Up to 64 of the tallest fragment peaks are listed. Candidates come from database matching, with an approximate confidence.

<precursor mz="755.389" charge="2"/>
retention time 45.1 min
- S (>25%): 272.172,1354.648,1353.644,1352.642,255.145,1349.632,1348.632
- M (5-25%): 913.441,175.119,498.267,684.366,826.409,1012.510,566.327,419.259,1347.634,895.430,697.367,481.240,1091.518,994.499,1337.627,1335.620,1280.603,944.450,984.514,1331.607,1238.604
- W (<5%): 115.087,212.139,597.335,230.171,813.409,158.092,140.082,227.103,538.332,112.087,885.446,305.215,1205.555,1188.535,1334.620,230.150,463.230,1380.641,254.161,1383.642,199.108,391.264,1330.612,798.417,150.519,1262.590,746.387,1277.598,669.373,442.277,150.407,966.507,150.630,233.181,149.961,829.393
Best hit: [+304.2071]-NFMESVPEPR
Conf.: confident
Modified residues: a TMTpro tag on the N-terminus
Molecular formula: C60[13C]7H105N15[15N]2O20S
Calculated monoisotopic mass: 1508.7618 Da
Intensity explained: 56%
Protein match: Protein 4.1 (EPB41, P11171)
Protein positions: 691-700
Species: Homo sapiens
Observed mass: 1508.763 Da
Order taken from the database: P7-E8
Labelled peaks:
175.12	y1
272.17	y2
498.27	y4
597.34	y5
684.37	y6
813.41	y7
944.45	y8
1091.52	y9
419.26	b1
566.33	b2
697.37	b3
826.41	b4
913.44	b5
1012.51	b6
1238.60	b8
158.09	y1-NH3
254.16	y2-H2O
255.15	y2-NH3
481.24	y4-NH3
895.43	b5-H2O
994.50	b6-H2O
391.26	a1
538.33	a2
669.37	a3
798.42	a4
885.45	a5
984.51	a6
746.39	precursor-H2O++
199.11	int. PE-CO
227.10	int. PE
112.09	Imm-R-NH3
305.22	whole tag

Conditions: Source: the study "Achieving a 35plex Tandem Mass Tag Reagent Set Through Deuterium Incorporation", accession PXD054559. The sample comes from Homo sapiens. Sample conditions: material: cells. Proteolysis: trypsin. The technique used to fragment the peptides was HCD.